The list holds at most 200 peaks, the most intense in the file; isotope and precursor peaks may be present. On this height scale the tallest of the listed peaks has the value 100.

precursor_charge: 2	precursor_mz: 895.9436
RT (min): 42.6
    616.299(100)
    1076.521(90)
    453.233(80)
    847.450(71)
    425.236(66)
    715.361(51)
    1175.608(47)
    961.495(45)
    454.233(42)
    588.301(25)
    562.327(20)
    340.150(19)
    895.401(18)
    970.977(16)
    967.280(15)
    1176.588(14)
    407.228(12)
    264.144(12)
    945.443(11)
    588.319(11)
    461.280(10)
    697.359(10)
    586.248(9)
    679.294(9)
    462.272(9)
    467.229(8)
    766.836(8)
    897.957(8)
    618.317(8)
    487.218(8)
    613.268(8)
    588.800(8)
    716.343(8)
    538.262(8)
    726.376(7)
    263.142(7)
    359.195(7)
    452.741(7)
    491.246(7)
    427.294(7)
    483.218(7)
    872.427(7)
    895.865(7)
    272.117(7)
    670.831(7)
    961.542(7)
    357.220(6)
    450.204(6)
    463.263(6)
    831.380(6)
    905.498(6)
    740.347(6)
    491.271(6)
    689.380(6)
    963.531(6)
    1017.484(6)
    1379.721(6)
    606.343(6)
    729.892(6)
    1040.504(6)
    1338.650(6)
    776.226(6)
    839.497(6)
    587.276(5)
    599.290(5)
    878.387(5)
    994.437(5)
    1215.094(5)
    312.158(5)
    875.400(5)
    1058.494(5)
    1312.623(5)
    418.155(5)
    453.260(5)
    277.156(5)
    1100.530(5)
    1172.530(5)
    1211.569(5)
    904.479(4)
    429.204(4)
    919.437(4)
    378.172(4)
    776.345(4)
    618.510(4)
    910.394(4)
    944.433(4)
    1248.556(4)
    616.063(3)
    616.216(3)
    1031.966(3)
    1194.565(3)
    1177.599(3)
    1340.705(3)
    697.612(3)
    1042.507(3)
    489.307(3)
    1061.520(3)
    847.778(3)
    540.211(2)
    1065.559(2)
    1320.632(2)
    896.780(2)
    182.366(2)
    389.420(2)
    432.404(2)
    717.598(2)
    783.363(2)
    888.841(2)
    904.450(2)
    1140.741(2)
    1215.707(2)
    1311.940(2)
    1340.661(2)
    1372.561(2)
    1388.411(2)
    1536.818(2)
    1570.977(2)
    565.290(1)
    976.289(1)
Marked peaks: 263.142 is internal YV, 277.156 is internal LY, 312.158 is a3, 340.150 is b3, 359.195 is internal TGTV, 452.741 is y10++, 453.233 is b4, 454.233 is b4 iso1, 461.280 is y5, 489.307 is internal LLYV, 562.327 is y6, 588.301 is y13++, 588.800 is y13++ iso1, 616.299 is b5, 697.359 is b6-H2O, 715.361 is b6, 726.376 is y15++, 847.450 is y9, 904.479 is y10, 944.433 is b9, 961.495 is y11, 1058.494 is y12-H2O, 1076.521 is y12, 1175.608 is y13, 1211.569 is b12-H2O, 1312.623 is b13-H2O, 1320.632 is y14-H2O, 1338.650 is y14
Suggested sequence: (pyro)-QDLLYVDGGPSTTGTVGK (firm, 99%)
Elemental formula: C78H123N19O29 | Calculated mass: 1789.8734 Da | Share of listed intensity explained: 55% | Source protein: Beta-ketoacyl-[acyl-carrier-protein] synthase III (fabH, Q9A8I4) | Position in protein: 192-209 | Organism: Caulobacter vibrioides | Measured neutral mass: 1789.873 Da | Order not shown by the fragments: Q1-L3, P10-T12, G14-K18

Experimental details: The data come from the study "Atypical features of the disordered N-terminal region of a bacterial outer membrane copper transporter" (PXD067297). The sample is from Caulobacter vibrioides NA1000. Conditions of this sample: strain: NA1000; medium: PYE. Peptides were generated by digestion with trypsin. The experiment used timsTOF Pro as its mass spectrometer.